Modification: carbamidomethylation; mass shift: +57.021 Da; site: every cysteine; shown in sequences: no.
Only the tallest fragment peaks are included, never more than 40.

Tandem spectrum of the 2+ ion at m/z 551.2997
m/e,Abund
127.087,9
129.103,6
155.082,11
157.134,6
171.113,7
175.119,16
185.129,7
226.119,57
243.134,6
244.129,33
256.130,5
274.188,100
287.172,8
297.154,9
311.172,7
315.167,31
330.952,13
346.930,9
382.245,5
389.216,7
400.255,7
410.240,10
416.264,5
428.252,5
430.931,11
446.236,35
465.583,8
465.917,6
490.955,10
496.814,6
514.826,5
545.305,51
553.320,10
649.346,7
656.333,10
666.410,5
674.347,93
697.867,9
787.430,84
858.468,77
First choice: GSVALQ[+0.9840]VGDVR
Estimated confidence: 99%
Mods: deamidation on Q6
Calculated monoisotopic mass: 1100.5826 Da
Intensity explained: 82%
Bond coverage: 8 of 10
Protein match: Nicolin-1 (NICN1, Q9BSH3)
Position in protein: 12-22
Peak labels:
mz,ion
175.119,y1 +R
274.188,y2 +V
389.216,y3 +D
446.236,y4 +G
545.305,y5 +V
674.347,y6 +Q[+0.9840]
787.430,y7 +L
858.468,y8 +A
244.129,b3 +GSV
315.167,b4 +A
428.252,b5 +L
656.333,y6-H2O
226.119,b3-H2O
297.154,b4-H2O
410.240,b5-H2O
287.172,a4
400.255,a5
157.134,AL-CO internal
171.113,VA internal
185.129,AL internal
243.134,LQ[+0.9840] internal

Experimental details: Organism of origin: Homo sapiens. Proteins were digested with trypsin. MS/MS fragmentation: HCD.